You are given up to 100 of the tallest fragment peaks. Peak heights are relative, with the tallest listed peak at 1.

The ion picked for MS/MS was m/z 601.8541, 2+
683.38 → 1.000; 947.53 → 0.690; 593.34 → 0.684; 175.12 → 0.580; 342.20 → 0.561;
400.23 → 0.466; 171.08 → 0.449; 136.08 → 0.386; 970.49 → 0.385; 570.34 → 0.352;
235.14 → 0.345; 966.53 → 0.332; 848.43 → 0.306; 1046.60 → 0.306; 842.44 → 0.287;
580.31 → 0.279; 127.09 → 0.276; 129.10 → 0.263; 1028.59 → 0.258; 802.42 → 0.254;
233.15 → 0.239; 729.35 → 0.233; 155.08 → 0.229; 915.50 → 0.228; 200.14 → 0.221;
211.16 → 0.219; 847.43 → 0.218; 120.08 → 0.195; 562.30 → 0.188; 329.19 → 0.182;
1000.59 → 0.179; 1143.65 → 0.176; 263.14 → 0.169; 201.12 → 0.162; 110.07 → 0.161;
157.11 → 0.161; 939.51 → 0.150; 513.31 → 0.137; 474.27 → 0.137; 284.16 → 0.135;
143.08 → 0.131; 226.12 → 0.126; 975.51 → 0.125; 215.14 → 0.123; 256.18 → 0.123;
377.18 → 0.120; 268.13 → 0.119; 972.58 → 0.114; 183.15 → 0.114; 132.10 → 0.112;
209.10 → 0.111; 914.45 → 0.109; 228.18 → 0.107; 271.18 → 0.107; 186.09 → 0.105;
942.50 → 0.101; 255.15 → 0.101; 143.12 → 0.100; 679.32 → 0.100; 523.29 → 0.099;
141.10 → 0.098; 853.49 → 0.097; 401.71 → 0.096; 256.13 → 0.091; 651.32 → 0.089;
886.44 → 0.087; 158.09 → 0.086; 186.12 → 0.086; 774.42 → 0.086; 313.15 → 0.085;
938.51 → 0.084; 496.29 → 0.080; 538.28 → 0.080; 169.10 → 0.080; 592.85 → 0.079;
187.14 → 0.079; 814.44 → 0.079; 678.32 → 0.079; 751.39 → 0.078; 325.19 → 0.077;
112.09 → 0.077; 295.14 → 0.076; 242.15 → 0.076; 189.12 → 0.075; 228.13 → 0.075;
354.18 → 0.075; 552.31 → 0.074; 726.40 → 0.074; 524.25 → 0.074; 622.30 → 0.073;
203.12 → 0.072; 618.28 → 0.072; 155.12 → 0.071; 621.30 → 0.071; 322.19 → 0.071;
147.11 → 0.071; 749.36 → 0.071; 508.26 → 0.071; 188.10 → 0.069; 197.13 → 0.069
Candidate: RVPSYQALLR
ID confidence: almost certain
Mods: none; Formula: C54H91N17O14; Theoretical neutral mass: 1201.6931 Da; Error: +0.4 ppm; Protein match: Collagen alpha-1(VI) chain (COL6A1, P12109); Residues: 1005-1014; Taxon: Homo sapiens; Specificity: one end was not made by the enzyme; Residues the ladder does not order: P3-A7
Fragment matches: 947.53: y8, 593.34: p-NH3²⁺, 175.12: y1, 136.08: Imm-Y, 1046.60: y9, 1028.59: b9, 802.42: b7, 915.50: b8, 1000.59: a9, 157.11: y1-H2O, 474.27: y8²⁺, 284.16: VPS internal, 256.18: b2, 228.18: a2, 271.18: y2-NH3, 401.71: b7²⁺, 158.09: y1-NH3, 774.42: a7, 592.85: p-H2O²⁺, 112.09: Imm-R-NH3

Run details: The sample was prepared from Homo sapiens. Digestion protease: trypsin. Recorded with HCD fragmentation (instrument: Orbitrap Fusion Lumos).